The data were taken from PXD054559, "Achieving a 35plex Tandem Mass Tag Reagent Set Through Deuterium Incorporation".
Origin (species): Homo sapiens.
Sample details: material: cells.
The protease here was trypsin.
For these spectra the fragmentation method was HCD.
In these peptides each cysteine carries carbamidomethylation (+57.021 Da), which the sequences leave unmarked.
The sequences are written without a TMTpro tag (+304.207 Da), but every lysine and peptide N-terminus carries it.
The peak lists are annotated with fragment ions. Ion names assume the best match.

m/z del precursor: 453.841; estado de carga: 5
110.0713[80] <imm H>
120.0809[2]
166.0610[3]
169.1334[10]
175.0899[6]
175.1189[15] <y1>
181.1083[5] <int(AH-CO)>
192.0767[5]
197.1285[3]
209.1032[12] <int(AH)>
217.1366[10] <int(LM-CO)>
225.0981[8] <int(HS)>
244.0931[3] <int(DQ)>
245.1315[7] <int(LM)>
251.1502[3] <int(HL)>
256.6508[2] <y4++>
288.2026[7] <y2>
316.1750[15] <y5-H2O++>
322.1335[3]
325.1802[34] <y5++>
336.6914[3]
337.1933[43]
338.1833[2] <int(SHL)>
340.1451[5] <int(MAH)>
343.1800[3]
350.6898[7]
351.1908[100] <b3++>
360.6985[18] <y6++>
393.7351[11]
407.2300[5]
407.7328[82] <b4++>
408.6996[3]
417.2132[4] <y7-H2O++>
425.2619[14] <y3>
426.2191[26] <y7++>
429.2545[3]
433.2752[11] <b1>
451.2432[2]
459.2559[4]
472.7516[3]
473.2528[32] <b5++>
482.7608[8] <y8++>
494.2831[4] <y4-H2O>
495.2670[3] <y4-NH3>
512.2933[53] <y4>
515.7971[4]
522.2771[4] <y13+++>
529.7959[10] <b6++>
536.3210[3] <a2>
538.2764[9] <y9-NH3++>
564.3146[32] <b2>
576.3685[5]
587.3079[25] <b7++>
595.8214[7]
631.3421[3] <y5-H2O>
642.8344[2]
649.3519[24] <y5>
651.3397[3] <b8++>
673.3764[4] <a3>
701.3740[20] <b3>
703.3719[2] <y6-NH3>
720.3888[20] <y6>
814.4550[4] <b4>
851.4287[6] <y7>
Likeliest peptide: QMHLMIDQLMAHSHLR
Posterior probability: 99%
Modified residues: only the fixed ones
Monoisotopic mass: 2264.1665 Da
Matched intensity: 84%
Cleavages seen: 15 of 15
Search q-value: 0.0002
Taxon: Homo sapiens
Order not fixed by the main ion series: none